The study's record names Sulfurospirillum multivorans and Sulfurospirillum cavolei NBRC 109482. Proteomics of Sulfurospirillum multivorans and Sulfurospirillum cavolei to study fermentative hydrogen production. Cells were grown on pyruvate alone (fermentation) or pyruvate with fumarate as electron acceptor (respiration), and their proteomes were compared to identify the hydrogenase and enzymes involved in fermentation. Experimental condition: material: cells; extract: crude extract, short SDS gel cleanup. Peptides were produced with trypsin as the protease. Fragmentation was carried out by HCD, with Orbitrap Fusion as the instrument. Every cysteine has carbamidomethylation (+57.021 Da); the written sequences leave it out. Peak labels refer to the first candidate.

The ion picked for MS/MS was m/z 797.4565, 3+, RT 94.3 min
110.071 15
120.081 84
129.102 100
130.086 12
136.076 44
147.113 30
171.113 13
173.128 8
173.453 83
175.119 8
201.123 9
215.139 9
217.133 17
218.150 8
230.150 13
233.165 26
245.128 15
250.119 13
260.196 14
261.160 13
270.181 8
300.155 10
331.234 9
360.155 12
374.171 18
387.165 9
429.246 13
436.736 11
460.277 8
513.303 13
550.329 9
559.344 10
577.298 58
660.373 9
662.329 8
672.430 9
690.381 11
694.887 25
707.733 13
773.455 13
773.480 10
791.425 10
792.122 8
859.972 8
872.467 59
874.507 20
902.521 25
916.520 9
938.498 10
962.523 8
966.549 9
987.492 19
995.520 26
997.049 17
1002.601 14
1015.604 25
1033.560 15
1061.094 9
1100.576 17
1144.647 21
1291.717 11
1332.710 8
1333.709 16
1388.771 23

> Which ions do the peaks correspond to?
  147.113 y1 +K
  260.196 y2 +I
  331.234 y3 +A
  460.277 y4 +E
  559.344 y5 +V
  672.430 y6 +L
  773.480 y7 +T
  902.521 y8 +E
  1015.604 y9 +I
  1144.647 y10 +E
  1291.717 y11 +F
  1388.771 y12 +P
  694.887 y12++
  997.049 y17++
  1061.094 y18++ +K
  707.733 y18+++
  171.113 b2 +LG
  270.181 b3 +V
  513.303 b5 +KD
  660.373 b6 +F
  773.455 b7 +L
  874.507 b8 +T
  1002.601 b9 +K
  550.329 b10++ +P
  859.972 b15++
  916.520 b16++ +L
  129.102 y1-H2O
  130.086 y1-NH3
  429.246 b8-NH3++
  300.155 int. VEA
  374.171 int. PFE
  120.081 Imm-F

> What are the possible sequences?
LGVKDFLTKPFEIETLVEAIK (prob. 99%)